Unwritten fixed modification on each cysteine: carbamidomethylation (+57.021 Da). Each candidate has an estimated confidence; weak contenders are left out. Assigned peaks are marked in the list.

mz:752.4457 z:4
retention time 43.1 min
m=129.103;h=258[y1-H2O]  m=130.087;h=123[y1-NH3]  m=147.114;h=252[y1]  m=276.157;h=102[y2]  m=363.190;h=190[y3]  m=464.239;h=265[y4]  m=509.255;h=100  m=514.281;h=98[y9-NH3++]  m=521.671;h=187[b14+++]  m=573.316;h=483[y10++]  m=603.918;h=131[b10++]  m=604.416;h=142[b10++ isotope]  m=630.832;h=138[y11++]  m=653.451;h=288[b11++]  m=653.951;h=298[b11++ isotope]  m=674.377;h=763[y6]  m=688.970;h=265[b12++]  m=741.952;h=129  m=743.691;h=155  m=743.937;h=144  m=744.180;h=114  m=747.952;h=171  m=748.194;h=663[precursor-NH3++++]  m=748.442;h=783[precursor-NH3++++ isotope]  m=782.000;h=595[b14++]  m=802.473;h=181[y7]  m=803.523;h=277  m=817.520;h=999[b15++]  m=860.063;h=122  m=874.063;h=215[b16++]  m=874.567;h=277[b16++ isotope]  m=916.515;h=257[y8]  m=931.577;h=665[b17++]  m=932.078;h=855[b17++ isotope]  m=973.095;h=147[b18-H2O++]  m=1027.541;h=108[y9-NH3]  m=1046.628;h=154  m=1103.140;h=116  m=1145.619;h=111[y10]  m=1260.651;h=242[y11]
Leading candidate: ARKKRLNIIIVAEGAIDTQNKPITSEK
Assignment confidence: very strong
Modified residues: none; Calculated mass: 3005.7350 Da; Share of listed intensity explained: 87%; Backbone bonds with an ion: 14 of 26; Protein: ATP-dependent 6-phosphofructokinase, platelet type (PFKP, Q01813); Taxon: Homo sapiens; Precursor neutral mass: 3005.754 Da

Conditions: Organism(s): Homo sapiens. The peptides result from digestion with trypsin. Which fragmentation method? HCD.